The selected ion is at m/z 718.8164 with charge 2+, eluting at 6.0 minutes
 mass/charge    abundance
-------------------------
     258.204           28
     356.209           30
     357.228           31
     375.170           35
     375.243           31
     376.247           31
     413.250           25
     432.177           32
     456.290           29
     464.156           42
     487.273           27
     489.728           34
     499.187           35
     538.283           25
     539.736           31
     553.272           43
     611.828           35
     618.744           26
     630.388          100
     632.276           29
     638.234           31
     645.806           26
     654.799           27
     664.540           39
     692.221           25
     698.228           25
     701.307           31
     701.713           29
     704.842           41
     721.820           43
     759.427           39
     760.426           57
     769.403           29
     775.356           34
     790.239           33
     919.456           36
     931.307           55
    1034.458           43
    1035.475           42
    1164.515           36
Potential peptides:
  EGSEDC(+57.02)EAALVEK	90%
Modified residues: carbamidomethylation on C6 | Precursor error: +3.2 ppm | Share of listed intensity explained: 16% | Bonds covered: 3 of 12 | Protein: CDK5 regulatory subunit-associated protein 2 (Cdk5rap2, Q8K389) | Observed mass: 1435.618 Da | Order not shown by the fragments: E1-D5, A8-K13
Fragment ions: 630.388: y6; 759.427: y7; 919.456: y8; 931.307: b9-H2O

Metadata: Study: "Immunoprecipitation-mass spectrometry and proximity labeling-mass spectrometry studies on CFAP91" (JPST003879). In terms of species, the sample is from Mus musculus. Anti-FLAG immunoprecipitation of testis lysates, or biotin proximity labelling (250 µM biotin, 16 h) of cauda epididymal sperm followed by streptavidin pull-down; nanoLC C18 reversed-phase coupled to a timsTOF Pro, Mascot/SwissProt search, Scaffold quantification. Conditions of this sample: method: nanoLC-MS/MS, timsTOF Pro. The sample was digested using trypsin.